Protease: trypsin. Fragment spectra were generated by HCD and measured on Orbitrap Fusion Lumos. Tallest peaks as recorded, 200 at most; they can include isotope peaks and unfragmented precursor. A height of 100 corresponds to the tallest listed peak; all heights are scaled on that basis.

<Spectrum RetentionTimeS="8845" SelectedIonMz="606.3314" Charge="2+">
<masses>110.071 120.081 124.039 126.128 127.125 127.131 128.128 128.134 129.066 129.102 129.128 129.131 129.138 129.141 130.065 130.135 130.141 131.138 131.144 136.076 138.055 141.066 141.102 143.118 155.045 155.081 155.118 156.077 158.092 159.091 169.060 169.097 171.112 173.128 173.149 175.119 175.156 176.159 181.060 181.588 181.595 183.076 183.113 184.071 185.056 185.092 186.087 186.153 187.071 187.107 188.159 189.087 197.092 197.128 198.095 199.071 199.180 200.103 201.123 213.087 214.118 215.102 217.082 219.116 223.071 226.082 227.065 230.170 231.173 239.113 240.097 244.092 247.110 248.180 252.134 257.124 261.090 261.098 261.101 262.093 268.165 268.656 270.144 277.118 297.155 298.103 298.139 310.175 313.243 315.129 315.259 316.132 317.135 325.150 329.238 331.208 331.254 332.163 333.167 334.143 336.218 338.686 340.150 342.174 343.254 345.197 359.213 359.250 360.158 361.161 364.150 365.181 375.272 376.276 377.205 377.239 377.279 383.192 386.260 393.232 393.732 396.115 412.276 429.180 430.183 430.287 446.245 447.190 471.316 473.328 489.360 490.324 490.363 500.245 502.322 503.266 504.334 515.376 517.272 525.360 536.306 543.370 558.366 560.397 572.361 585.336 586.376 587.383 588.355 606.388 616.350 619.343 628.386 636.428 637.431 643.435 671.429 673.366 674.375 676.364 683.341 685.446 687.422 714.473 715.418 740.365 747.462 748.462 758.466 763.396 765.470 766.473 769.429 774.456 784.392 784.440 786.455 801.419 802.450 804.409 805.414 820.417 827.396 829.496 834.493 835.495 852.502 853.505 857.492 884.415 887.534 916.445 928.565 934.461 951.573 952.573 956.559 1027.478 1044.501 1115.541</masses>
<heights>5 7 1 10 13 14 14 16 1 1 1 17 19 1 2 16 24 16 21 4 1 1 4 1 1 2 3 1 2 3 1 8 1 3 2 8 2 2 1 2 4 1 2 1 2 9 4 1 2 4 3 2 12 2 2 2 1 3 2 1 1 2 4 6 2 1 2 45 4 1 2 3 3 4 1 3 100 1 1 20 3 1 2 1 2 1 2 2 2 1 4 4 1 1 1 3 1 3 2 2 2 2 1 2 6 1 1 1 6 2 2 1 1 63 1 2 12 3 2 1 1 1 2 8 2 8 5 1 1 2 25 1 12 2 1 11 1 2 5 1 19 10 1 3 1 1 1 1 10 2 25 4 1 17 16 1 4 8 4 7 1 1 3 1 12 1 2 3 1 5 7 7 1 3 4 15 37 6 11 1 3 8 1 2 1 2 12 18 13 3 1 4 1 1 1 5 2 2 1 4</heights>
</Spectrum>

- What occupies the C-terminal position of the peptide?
  Lysine, i.e. K.

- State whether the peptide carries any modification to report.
  Modified: yes (acetylation on the N-terminus, oxidation on M2 and a TMT 6/10/11-plex tag on K8).

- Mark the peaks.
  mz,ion
120.081,imm(F)
126.128,tag reporter
127.125,tag reporter
127.131,tag reporter
128.128,tag reporter
128.134,tag reporter
129.128,tag reporter
129.131,tag reporter
129.138,tag reporter
129.141,tag reporter
130.135,tag reporter
130.141,tag reporter
131.138,tag reporter
131.144,tag reporter
197.092,b2-CH4SO
198.095,b2-CH4SO M+1
230.170,whole tag
231.173,whole tag M+1
261.090,b2
262.093,b2 M+1
316.132,internal-M[+15.9949]VS-H2O
317.135,internal-M[+15.9949]VS-H2O M+1
332.163,a3
333.167,a3 M+1
334.143,internal-M[+15.9949]VS
359.250,y1-NH3
360.158,b3
361.161,b3 M+1
364.150,internal-SEF
376.276,y1
377.279,y1 M+1
383.192,b4-CH4SO
429.180,b4-H2O
430.183,b4-H2O M+1
447.190,b4
489.360,y2
490.363,y2 M+1
636.428,y3
747.462,y4-H2O
765.470,y4
766.473,y4 M+1
834.493,y5-H2O
852.502,y5
951.573,y6

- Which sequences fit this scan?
  #1 [+42.0106]-AM[+15.9949]VSEFLK[+229.1629] 99%

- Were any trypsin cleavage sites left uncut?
  No.

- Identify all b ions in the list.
  b2, b3 and b4.